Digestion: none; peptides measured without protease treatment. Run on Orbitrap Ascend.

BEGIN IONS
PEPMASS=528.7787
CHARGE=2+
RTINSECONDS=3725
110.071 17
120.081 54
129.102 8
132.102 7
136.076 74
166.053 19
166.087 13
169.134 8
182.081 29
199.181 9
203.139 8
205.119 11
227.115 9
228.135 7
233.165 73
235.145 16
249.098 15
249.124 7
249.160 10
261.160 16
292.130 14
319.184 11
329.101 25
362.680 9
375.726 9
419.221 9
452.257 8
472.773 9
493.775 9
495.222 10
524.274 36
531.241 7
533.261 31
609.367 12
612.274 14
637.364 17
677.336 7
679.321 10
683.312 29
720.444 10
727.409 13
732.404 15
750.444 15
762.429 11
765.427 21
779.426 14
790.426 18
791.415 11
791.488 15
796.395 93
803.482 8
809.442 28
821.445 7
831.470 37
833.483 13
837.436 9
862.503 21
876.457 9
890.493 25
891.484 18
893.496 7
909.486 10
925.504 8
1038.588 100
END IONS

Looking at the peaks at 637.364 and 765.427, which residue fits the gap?
The distance between the peaks is 128.063, which fits the residue mass of glutamine (Q), 128.059.

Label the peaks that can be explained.
166.087  y1
637.364  y5
319.184  y5++
765.427  y6
893.496  y7
292.130  b2
677.336  b5
790.426  b6
891.484  b7
249.124  y2-H2O
876.457  y7-NH3
762.429  a6
120.081  F immonium
136.076  Y immonium

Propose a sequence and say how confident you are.
YQQRTLTF
Assignment confidence: confident
Other contenders: none found